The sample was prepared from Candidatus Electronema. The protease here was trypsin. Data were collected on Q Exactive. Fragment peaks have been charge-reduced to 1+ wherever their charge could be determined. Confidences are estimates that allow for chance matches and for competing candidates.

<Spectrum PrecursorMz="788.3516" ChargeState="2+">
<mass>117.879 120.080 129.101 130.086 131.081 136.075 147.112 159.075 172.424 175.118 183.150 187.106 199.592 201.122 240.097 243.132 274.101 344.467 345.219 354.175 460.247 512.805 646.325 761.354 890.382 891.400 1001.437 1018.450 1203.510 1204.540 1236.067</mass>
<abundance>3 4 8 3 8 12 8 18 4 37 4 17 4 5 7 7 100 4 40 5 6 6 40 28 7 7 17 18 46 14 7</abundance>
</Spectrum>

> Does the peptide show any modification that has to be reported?
Nope.

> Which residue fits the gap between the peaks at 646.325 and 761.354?
The interval measures 115.029 and matches aspartate (D), residue mass 115.027.

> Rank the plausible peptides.
SADVGQQEDWDAVR (confidence 0.90)

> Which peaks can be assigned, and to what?
* 274.101 = b3
* 646.325 = y5
* 345.219 = y3
* 175.118 = y1
* 761.354 = y6
* 159.075 = b2
* 1018.450 = y8
* 131.081 = a2
* 460.247 = y4

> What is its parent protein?
Argininosuccinate synthase (argG, A0A521G0V7), residues 35 to 48.

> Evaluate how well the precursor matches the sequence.
The expected m/z is 788.3553, making the error -4.7 ppm.

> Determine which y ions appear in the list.
y1, y3, y4, y5, y6 and y8.